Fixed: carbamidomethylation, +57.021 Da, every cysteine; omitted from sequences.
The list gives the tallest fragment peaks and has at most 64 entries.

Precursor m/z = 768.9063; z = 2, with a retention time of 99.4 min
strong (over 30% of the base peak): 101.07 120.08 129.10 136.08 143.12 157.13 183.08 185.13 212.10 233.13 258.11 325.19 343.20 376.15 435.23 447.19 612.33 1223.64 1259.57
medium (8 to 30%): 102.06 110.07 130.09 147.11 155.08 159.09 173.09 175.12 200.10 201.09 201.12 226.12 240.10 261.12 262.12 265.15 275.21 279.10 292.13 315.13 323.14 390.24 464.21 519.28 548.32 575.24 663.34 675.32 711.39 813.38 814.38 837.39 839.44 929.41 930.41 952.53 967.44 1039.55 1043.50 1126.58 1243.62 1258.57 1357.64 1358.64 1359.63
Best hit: LAEPSSLQYLPYR
Estimated confidence: secure
Mods: none
Molecular formula: C71H109N17O21
Calculated mass: 1535.7984 Da
Share of listed intensity explained: 27%
Backbone bonds with an ion: 10 of 12
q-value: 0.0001
Source protein: 3-hydroxy-3-methylglutaryl-coenzyme A reductase (Hmgcr, Q01237)
Order not fixed by the main ion series: L1-A2, P11-Y12
Fragment ions:
175.12 → y1
435.23 → y3
548.32 → y4
711.39 → y5
839.44 → y6
952.53 → y7
1039.55 → y8
1126.58 → y9
1223.64 → y10
612.33 → y10++
185.13 → b2
157.13 → a2
101.07 → Imm-Q
102.06 → Imm-E
136.08 → Imm-Y

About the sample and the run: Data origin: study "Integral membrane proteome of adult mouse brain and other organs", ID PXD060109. Species of origin: Mus musculus. Sample conditions: genotype: wild type; material: intestine; extract: integral membrane fraction (carbonate-extracted); time: adult. Digestion protease: trypsin.